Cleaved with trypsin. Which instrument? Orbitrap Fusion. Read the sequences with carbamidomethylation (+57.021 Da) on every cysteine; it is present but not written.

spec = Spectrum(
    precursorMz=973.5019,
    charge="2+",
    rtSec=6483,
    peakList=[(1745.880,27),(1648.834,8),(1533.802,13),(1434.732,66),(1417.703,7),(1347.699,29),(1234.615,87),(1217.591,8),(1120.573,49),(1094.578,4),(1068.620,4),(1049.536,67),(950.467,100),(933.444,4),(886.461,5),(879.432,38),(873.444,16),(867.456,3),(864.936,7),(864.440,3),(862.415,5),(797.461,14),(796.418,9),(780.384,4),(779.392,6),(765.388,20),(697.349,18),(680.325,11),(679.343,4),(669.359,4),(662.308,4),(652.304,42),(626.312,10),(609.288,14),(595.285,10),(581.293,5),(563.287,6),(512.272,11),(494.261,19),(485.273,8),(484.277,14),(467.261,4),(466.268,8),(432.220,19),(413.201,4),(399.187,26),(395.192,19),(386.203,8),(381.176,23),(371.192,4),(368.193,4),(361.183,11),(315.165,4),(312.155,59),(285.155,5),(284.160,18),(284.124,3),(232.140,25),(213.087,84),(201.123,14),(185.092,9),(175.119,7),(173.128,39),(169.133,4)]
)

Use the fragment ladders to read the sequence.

Precursor record: m/z 973.5019 | charge 2+ | neutral mass 1944.989 Da.

Reading from the C-terminal end, the y series starts at water plus a proton (19.018):
y1 175.119: +156.101 = R
y2 232.140: +57.021 = G
y3 361.183: +129.043 = E
y4 432.220: +71.037 = A
y5 595.285: +163.065 = Y
y6 652.304: +57.019 = G
y7 765.388: +113.084 = L/I
y8 879.432: +114.044 = N
y9 950.467: +71.035 = A
y10 1049.536: +99.069 = V
y11 1120.573: +71.037 = A
y12 1234.615: +114.042 = N
y13 1347.699: +113.084 = L/I
y14 1434.732: +87.033 = S
y15 1533.802: +99.070 = V
y16 1648.834: +115.032 = D
y17 1745.880: +97.046 = P
Remainder from the last y ion to MH+: 200.12 = maybe L/I + S, or T + V; order not shown

b series, N-terminal end first, starting from the mass of a proton (1.007):
b2 201.123: +200.116 = maybe L/I + S, or T + V; order not shown
b4 413.201: +212.078 = maybe D + P; order not shown
b5 512.272: +99.071 = V

These singly charged ions give only part of the sequence: <200.116>PDVSLNAVANLGYAEGR. L stands for leucine or isoleucine, which have the same mass.

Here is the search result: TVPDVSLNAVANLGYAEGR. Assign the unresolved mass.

200.116: TV, 200.116 by calculation
Its calculated mass is 1944.991 Da, and the precursor gives 1944.989.

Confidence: 0.99
Fragment assignments: 950.47 y9, 1234.62 y12, 213.09 internal-PD, 1049.54 y10, 1434.73 y14, 312.16 internal-VPD, 1120.57 y11, 652.30 y6, 173.13 a2, 879.43 y8, 1347.70 y13, 1745.88 y17, 399.19 internal-PDVS, 232.14 y2, 765.39 y7, 395.19 b4-H2O, 432.22 y4, 494.26 b5-H2O, 873.44 y17^2, 201.12 b2, 484.28 a5, 1533.80 y15, 512.27 b5, 361.18 y3, 595.29 y5, 626.31 internal-PDVSLN, 185.09 internal-PD-CO, 1648.83 y16, 1217.59 y12-NH3, 386.20 internal-SLNA, 175.12 y1, 864.94 y17-NH3^2, 1417.70 y14-NH3, 285.16 internal-NAV, 581.29 b6-H2O, 315.17 internal-SLN, 933.44 y9-NH3, 413.20 b4, 864.44 y17-H2O^2